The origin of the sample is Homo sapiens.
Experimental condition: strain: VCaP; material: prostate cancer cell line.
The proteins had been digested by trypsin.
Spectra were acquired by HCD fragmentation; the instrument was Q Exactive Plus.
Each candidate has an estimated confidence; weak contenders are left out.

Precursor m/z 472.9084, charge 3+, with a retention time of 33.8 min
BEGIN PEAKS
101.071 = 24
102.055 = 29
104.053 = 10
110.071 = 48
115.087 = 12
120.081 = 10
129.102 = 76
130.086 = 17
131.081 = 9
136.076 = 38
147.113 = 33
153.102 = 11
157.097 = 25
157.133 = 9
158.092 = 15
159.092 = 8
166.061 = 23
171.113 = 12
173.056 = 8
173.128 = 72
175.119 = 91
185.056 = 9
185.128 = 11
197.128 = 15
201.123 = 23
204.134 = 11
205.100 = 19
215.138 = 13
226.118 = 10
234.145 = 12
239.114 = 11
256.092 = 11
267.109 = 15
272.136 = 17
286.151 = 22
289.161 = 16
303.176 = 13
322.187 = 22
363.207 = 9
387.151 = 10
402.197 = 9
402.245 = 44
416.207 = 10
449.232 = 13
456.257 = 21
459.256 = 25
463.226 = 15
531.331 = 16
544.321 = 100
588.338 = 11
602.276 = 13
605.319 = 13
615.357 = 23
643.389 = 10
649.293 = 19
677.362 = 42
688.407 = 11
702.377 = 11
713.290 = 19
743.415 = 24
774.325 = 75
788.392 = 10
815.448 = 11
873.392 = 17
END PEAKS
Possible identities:
1) KASDAEGDVAALNR (confidence 99%)
Modifications: none
Elemental formula: C57H97N19O23
Calculated mass: 1415.7005 Da
Share of listed intensity explained: 32%
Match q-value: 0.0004
Species: Homo sapiens
Precursor neutral mass: 1415.703 Da
Order not fixed by the main ion series: K1-D4, A5-E6, G7-D8
Fragment assignments:
ion	m/z
imm(E)	102.055
y1-NH3	158.092
y1	175.119
y2-NH3	272.136
y2	289.161
b4	402.197
y3	402.245
y4-NH3	456.257
y5	544.321
b6	602.276
y6	643.389
b8	774.325
b9	873.392